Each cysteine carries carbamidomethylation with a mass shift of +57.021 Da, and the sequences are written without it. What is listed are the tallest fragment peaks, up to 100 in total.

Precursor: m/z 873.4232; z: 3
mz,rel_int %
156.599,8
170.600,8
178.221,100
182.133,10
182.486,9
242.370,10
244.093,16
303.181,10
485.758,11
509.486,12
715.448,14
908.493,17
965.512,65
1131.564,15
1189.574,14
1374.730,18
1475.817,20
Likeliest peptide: DQDGCLPEEVTGCK[GG]TVSLVLQR (0.90)
Mods: a diglycine remnant of ubiquitin on K14 | Formula: C107H180N32O40S2 | Monoisotopic mass: 2617.2476 Da | Mass error: +0.1 ppm | Intensity explained: 40% | Bond coverage: 6 of 21 | Protein: Acyl-CoA-binding domain-containing protein 6 (ACBD6, Q9BR61) | Protein positions: 255-276 | Precursor neutral mass: 2617.248 Da | Residues the ladder does not order: D1-Q2, D3-L6, P7-V10, G12-V16, S17-L20, Q21-R22
Fragment assignments:
y16^2: 965.512
y12: 1475.817
y11: 1374.730
b2: 244.093
y6: 715.448
y2: 303.181

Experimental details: Source organism: Homo sapiens. Conditions of this sample: strain: HEK293T; material: cells; genotype: mysterin ATPase mutant (K2426A/K2775A) overexpression; extract: K-ε-GG ubiquitin remnant peptide enrichment. Enzymatic digestion was performed using trypsin. Instrument: Orbitrap Fusion Lumos; fragmentation: HCD.